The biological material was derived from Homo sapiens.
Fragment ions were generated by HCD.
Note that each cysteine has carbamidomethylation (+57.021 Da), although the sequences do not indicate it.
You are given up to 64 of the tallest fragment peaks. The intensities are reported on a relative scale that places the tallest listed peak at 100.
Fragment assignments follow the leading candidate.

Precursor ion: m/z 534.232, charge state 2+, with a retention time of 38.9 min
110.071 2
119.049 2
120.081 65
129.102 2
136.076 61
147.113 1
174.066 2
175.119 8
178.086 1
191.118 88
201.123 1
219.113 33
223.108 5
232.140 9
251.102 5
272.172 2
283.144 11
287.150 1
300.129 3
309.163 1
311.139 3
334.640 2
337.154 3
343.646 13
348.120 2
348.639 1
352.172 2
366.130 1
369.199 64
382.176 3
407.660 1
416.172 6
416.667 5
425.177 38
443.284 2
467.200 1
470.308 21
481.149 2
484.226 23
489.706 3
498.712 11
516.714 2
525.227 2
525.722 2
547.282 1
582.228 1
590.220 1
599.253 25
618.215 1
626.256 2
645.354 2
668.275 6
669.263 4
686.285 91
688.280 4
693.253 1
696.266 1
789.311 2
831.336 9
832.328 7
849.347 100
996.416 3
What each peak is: 110.071 (imm. H); 120.081 (imm. F); 136.076 (imm. Y); 175.119 (y1); 191.118 (a2); 219.113 (b2); 223.108 (int(YS-CO)); 232.140 (y2); 251.102 (int(YS)); 283.144 (int(FY-CO)); 300.129 (y5(2+)); 311.139 (int(FY)); 334.640 (y6-H2O(2+)); 343.646 (y6(2+)); 348.120 (int(YSD-H2O)); 352.172 (y3-NH3); 366.130 (int(YSD)); 369.199 (y3); 382.176 (b3); 416.172 (y7-H2O(2+)); 416.667 (y7-NH3(2+)); 425.177 (y7(2+)); 467.200 (y4-NH3); 484.226 (y4); 489.706 (y8-H2O(2+)); 498.712 (y8(2+)); 525.227 (precursor-H2O(2+)); 525.722 (precursor-NH3(2+)); 582.228 (y5-NH3); 599.253 (y5); 668.275 (y6-H2O); 669.263 (y6-NH3); 686.285 (y6); 831.336 (y7-H2O); 832.328 (y7-NH3); 849.347 (y7); 996.416 (y8)
Rank 1: AFYSDDHGR
Estimated probability: 0.99
Modified residues: none
Molecular formula: C46H62N14O16
Monoisotopic mass: 1066.4468 Da
Matched intensity: 92%
Bond coverage: 8 of 8
Protein match: Sialidase-4 (NEU4, Q8WWR8)
Protein's organism: Homo sapiens
Precursor neutral mass: 1066.449 Da
Order not shown by the fragments: none